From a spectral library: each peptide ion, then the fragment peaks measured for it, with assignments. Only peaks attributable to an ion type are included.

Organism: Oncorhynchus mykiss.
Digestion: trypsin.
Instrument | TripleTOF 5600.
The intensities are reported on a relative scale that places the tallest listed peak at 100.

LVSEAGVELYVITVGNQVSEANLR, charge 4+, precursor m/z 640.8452
201.123 3 internal TV
213.161 5 b2
217.081 4 internal SE
228.133 2 internal QV
288.117 2 internal SEA
288.209 2 y2
399.198 3 internal VGNQ
402.243 3 y3
473.282 12 y4
539.284 3 b6-H2O
557.299 3 b6
602.328 9 y5
638.356 3 b7-H2O
656.351 2 b7
689.360 100 y6
767.396 2 b8-H2O
785.402 12 b8
788.427 16 y7
880.486 5 b9-H2O
898.489 8 b9
899.461 3 y8-NH3
916.493 4 y8
1030.536 3 y9
1043.540 4 b10-H2O
1061.547 9 b10
1070.529 4 y10-NH3
1087.553 16 y10
1160.622 2 b11
1186.636 4 y11
1287.664 2 y12
Assignment confidence: 99%